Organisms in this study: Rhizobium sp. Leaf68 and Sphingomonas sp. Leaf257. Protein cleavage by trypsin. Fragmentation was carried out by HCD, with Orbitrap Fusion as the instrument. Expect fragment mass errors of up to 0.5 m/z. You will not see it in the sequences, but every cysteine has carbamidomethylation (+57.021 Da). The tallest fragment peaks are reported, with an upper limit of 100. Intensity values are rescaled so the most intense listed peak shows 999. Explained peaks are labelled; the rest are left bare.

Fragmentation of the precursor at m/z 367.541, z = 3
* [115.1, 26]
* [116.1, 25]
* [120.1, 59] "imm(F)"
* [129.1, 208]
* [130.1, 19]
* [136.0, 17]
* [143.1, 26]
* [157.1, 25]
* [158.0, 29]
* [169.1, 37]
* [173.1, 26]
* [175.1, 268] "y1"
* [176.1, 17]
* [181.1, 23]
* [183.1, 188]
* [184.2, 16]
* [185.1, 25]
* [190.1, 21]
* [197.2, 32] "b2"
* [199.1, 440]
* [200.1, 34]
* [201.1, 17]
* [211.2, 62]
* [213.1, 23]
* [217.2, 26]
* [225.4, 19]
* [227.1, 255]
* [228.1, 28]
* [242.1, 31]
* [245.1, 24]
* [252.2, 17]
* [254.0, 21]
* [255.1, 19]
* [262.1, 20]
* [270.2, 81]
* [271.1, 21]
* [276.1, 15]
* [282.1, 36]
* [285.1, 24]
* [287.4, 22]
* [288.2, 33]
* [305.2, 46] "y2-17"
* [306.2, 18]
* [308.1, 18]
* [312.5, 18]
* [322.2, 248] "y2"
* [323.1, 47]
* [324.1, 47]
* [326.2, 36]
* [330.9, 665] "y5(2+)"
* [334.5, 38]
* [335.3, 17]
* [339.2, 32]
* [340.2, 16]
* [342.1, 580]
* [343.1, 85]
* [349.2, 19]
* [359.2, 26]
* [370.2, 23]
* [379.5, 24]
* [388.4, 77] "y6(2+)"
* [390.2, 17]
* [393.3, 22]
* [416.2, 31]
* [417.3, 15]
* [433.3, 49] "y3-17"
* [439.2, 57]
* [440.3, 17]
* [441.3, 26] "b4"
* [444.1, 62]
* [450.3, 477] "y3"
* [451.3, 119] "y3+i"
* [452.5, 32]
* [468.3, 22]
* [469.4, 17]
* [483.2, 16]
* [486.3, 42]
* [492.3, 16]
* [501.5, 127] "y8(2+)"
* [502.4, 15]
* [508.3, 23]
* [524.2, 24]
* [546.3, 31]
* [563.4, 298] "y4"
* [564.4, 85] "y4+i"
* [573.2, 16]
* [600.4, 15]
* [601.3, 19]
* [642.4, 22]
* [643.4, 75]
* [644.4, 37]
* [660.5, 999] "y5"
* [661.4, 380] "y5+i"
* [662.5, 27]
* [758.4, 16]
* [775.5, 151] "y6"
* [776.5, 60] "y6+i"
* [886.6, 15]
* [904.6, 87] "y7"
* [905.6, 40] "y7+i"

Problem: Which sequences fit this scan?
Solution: {"VPEDPLKFR": "very high"}